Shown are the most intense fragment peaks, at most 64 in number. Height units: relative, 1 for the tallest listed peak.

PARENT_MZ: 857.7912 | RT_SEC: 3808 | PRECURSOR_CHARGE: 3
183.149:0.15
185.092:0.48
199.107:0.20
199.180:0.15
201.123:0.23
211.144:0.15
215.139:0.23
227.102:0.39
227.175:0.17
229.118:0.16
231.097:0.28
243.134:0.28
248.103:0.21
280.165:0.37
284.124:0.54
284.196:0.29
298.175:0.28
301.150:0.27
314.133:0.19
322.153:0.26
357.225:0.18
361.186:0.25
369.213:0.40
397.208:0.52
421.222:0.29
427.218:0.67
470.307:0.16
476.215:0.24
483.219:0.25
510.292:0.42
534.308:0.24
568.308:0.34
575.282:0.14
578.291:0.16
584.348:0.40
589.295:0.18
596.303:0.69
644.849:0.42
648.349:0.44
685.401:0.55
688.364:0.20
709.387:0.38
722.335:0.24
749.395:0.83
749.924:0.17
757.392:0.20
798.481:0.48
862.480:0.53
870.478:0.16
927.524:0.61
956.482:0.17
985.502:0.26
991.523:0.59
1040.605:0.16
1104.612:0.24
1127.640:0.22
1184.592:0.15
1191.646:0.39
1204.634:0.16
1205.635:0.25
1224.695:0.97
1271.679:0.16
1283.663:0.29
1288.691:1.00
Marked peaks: 322.153 (y2+), 421.222 (y3+), 534.308 (y4+), 648.349 (y5+), 749.395 (y6+), 862.480 (y7+), 991.523 (y8+), 1104.612 (y9+), 1191.646 (y10+), 1288.691 (y11+), 644.849 (y11++), 483.219 (b6+), 596.303 (b7+), 709.387 (b8+), 956.482 (b10+), 1184.592 (b12+), 1283.663 (b13+), 357.225 (y3-CH4SO+), 470.307 (y4-CH4SO+), 584.348 (y5-CH4SO+), 685.401 (y6-CH4SO+), 798.481 (y7-CH4SO+), 927.524 (y8-CH4SO+), 1040.605 (y9-CH4SO+), 1127.640 (y10-CH4SO+), 1224.695 (y11-CH4SO+), 578.291 (b7-H2O+), 568.308 (a7+), 280.165 (int. PSL-H2O), 284.124 (int. PEG), 284.196 (int. GII), 298.175 (int. PSL), 361.186 (int. IGW(+3.99)), 397.208 (int. PEGI), 427.218 (int. PSLE), 476.215 (int. GW(+3.99)ID), 510.292 (int. PEGII)
Peptide: AGAPEGIIGW(+3.99)IDVPSLELTNLVM(+15.99)R - strong, 85%; other - very weak, 15%
Modifications: oxidation to kynurenine on W10 and oxidation on M23 | Calculated mass: 2570.3414 Da | Precursor error: +4.0 ppm | Bond coverage: 15 of 23 | From protein: Aldehyde-alcohol dehydrogenase (Cthe_0423, A3DCI2) | Location: 168-191 | Measured neutral mass: 2570.352 Da | Order not fixed by the main ion series: A1-G6, G9-W10, I11-D12, M23-R24

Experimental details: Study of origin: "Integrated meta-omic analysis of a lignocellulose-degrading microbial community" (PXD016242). Conditions of this sample: organism: SEM1b microbial consortium (Ruminiclostridium thermocellum, Coprothermobacter proteolyticus, Methanothermobacter thermautotrophicus and others); material: cells from culture; medium: spruce cellulose medium; time: 18 h. Protein digestion was performed with trypsin. MS instrument: Q Exactive | fragmentation: HCD.